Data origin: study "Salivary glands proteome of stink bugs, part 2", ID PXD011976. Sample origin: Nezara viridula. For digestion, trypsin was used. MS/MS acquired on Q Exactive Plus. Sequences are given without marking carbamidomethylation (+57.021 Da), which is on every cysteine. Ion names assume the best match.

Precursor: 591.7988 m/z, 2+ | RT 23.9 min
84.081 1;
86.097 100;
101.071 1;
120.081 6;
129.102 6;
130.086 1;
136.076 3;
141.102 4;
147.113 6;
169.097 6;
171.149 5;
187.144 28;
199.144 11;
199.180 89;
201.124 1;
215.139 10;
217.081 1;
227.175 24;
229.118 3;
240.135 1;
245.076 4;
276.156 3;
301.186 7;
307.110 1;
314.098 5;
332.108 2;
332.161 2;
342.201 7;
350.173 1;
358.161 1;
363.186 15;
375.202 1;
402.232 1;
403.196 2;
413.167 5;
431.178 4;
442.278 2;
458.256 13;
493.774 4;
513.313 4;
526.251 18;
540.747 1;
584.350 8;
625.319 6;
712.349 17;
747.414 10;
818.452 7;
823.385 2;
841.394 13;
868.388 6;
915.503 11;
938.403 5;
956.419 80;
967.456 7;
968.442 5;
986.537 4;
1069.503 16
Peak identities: [(147.113, "y1 +K"), (276.156, "y2 +E"), (363.186, "y3 +S"), (526.251, "y4 +Y"), (625.319, "y5 +V"), (712.349, "y6 +S"), (841.394, "y7 +E"), (956.419, "y8 +D"), (1069.503, "y9 +L"), (227.175, "b2 +LL"), (342.201, "b3 +D"), (129.102, "y1-18"), (130.086, "y1-17"), (823.385, "y7-18"), (938.403, "y8-18"), (199.180, "a2"), (201.124, "int(LD-28)"), (217.081, "int(ES)"), (229.118, "int(LD)"), (245.076, "int(DE)"), (314.098, "int(DES-18)"), (332.108, "int(DES)"), (332.161, "int(SVY-18)"), (350.173, "int(SVY)"), (358.161, "int(LDE)"), (431.178, "int(DESV)"), (84.081, "imm K-17"), (86.097, "imm L/I"), (136.076, "imm Y")]
Proposed peptide: LLDESVYSEK - 0.99
Modifications: none | Elemental formula: C52H83N11O20 | Calculated mass: 1181.5816 Da | Precursor mass error: +1.2 ppm | Order not shown by the fragments: none